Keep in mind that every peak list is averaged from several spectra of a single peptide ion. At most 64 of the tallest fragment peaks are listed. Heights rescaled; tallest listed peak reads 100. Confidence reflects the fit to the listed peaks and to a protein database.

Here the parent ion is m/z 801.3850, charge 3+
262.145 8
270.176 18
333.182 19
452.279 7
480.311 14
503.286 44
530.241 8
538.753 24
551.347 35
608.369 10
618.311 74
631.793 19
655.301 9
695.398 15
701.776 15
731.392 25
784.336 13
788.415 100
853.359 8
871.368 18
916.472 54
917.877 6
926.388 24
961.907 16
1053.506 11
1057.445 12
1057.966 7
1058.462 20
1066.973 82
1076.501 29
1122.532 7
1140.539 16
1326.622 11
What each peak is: y2+ (262.145); y3+ (333.182); y5+ (503.286); y6+ (618.311); y7+ (731.392); y8+ (788.415); y9+ (916.472); y10+ (1076.501); y10++ (538.753); y11++ (631.793); y17++ (926.388); y18++ (961.907); y20++ (1066.973); b3+ (270.176); b5+ (480.311); b6+ (551.347); b7+ (608.369); b8+ (695.398); b11+ (1053.506); b12+ (1140.539); b13+ (1326.622); y10-NH3++ (530.241); y17-NH3++ (917.877); y20-H2O++ (1057.966); y20-NH3++ (1058.462); b12-H2O+ (1122.532)
Best match: GLVPLAGSNN(+0.98)ESWC(+57.02)QGLDGLASR
Certainty: about even, 55%
Not ruled out: GLVPLAGSN(+0.98)NESWC(+57.02)QGLDGLASR (about even, 45%)
Same sequence; the site is what is uncertain.

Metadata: The sample originates from Zea mays. The technique used to fragment the peptides was CID.